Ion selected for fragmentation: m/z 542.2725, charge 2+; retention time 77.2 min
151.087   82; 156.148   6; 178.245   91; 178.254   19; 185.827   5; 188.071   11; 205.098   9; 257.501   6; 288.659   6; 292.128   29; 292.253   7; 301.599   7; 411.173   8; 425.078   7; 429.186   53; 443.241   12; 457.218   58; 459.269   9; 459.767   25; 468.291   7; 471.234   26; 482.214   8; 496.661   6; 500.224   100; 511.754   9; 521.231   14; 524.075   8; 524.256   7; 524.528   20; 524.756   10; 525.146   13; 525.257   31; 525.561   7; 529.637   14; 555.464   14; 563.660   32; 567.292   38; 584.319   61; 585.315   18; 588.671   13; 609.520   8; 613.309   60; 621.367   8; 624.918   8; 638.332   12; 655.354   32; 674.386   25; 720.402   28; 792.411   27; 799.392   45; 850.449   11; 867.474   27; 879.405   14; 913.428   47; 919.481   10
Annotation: 205.10 is y1, 292.13 is y2, 429.19 is y3, 500.22 is y4, 613.31 is y5, 799.39 is y6, 913.43 is y7, 457.22 is y7++, 471.23 is b4, 584.32 is b5, 655.35 is b6, 792.41 is b7, 411.17 is y3-H2O, 482.21 is y4-H2O, 567.29 is b5-NH3, 638.33 is b6-NH3, 443.24 is a4
Putative peptide: GLNWLAHSW, 0.99
Modifications: none
Chemical formula: C52H70N14O12
Error: +0.6 ppm
Cleavages seen: 7 of 8
Order taken from the database: G1-L2

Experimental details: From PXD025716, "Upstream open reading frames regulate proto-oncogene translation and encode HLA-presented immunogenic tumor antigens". Organism of origin: Homo sapiens. The sample: material: CD34-enriched hematopoietic progenitor cells from mobilized blood; clinical group: benign (no hematological malignancy); extract: HLA class I peptides (W6/32 immunoaffinity); method: nano-LC-MS/MS, Orbitrap Fusion Lumos, CID, positive. Data were acquired on peptides that had not been treated with a protease. The technique used to fragment the peptides was CID.